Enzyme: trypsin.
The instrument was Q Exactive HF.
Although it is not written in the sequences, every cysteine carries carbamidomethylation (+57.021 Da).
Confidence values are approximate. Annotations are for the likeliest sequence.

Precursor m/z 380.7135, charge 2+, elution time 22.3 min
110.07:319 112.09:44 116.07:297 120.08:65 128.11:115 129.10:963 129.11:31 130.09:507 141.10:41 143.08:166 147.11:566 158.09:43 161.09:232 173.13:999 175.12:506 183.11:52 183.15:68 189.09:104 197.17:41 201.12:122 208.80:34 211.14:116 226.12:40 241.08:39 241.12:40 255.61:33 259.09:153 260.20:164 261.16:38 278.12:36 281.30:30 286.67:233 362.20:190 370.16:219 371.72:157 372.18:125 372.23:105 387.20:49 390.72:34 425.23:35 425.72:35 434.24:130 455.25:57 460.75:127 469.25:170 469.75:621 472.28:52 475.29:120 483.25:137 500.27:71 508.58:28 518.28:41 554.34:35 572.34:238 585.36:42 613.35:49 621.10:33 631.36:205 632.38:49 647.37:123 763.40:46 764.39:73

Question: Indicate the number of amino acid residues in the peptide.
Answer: Number of residues: 7.

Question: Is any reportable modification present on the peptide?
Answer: Modifications to report: none.

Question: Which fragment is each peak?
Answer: [(129.10, "y1-H2O"), (147.11, "y1"), (130.09, "y1-NH3"), (572.34, "y5"), (286.67, "y5^2+"), (161.09, "a2"), (362.20, "y3"), (475.29, "y4"), (189.09, "b2"), (500.27, "b5"), (472.28, "a5"), (261.16, "y2")]

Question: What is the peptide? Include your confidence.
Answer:
#1 STPLTNK (prob. 0.95)

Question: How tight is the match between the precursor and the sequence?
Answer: Referenced to the computed m/z of 380.7136, the error is -0.3 ppm.

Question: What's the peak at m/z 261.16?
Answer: Ion y2 is the peak at m/z 261.16: the last 2 residues (NK), charge 1+.

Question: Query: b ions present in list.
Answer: b2 and b5.

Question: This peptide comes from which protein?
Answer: Arf-GAP with SH3 domain, ANK repeat and PH domain-containing protein 2 (ASAP2, O43150), residues 899 to 905.